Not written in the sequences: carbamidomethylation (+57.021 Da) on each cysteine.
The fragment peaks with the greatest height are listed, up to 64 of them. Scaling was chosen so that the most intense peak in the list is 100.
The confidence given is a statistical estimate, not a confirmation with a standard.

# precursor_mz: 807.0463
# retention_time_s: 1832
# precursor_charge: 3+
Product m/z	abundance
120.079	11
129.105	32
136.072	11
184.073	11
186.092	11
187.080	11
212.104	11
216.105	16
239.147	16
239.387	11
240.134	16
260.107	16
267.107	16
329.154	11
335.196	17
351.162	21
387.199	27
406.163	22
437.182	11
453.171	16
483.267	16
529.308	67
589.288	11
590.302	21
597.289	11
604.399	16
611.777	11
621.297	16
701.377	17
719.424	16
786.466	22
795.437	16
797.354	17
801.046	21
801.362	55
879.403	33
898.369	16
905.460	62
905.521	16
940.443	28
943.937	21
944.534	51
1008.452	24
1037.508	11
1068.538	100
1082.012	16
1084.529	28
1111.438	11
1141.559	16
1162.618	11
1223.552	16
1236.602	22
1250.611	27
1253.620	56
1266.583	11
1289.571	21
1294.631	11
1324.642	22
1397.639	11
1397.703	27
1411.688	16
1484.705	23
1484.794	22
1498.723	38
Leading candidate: QKFEEMQSSAGQYGEDLRSTK
Match confidence: 0.99
Modified residues: none
Chemical formula: C101H159N29O38S
Precursor error: +2.0 ppm
Matched intensity: 28%
Bonds covered: 7 of 20
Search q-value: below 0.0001
Neutral mass: 2418.117 Da
Order not shown by the fragments: Q1-E4, E5-Q7, S9-A10, Y13-R18, S19-K21
Peak identities:
y(9) 1068.538
y(11) 1253.620
y(14) 1498.723
b(8) 1008.452
internal-FEE 406.163
y(11)-NH3 1236.602
p-H2O^3 801.046
y(17)^2 943.937
y(3) 335.196
b(2)-NH3 240.134
internal-MQ 260.107
b(11) 1223.552
y(13) 1411.688
b(2)-H2O^2 120.079

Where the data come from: Sample species: Cyprinus carpio. Experimental condition: material: skin mucus; treatment: non-exposed control; group: non-exposed control. Protein cleavage by trypsin. Acquisition instrument: TripleTOF 5600.